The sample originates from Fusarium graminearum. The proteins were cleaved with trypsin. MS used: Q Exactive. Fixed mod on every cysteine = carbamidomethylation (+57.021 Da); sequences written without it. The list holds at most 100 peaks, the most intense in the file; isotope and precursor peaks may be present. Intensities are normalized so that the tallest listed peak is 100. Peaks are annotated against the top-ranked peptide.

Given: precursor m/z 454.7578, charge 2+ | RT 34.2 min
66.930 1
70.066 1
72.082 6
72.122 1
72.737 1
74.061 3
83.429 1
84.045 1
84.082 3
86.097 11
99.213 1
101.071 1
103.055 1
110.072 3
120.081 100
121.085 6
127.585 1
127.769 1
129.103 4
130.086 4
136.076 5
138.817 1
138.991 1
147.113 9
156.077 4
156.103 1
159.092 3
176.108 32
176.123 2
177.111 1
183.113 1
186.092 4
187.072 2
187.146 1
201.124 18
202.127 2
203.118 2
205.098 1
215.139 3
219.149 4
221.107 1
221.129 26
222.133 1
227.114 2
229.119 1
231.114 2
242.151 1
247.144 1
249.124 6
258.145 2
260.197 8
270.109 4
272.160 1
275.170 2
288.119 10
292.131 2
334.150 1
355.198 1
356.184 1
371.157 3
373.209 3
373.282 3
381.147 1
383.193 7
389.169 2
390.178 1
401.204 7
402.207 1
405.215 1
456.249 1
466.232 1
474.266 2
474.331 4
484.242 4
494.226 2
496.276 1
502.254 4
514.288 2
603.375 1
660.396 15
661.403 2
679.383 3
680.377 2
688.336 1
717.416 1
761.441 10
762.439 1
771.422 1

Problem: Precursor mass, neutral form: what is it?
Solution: The m/z less the proton mass (1.00728), all multiplied by 2, is 907.501 Da.

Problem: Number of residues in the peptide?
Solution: 8 residues long.

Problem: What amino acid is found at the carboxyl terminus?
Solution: That is lysine (K).

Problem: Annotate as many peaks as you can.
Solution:
mz,ion
147.113,y1
260.197,y2
373.282,y3
474.331,y4
603.375,y5
660.396,y6
761.441,y7
249.124,b2
129.103,y1-18
130.086,y1-17
231.114,b2-18
221.129,a2
187.072,int(GE)
187.146,int(TL-28)
215.139,int(TL)
270.109,int(TGE-18)
288.119,int(TGE)
389.169,int(TGET)
401.204,int(GETL)
74.061,imm. T
84.045,imm. E-18
84.082,imm. K-17
86.097,imm. L/I
120.081,imm. F
121.085,imm. F isotope
222.133,a2 isotope
402.207,int(GETL) isotope
661.403,y6 isotope
762.439,y7 isotope

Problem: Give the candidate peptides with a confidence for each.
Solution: FTGETLIK
Reliability: confident

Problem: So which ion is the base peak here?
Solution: m/z 120.081 corresponds to imm. F, i.e. the immonium ion of phenylalanine.

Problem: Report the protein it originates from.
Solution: Phosphoglycolate phosphatase (FUG_LOCUS89395, A0A4U9EVJ6, Gibberella zeae), residues 43 to 50.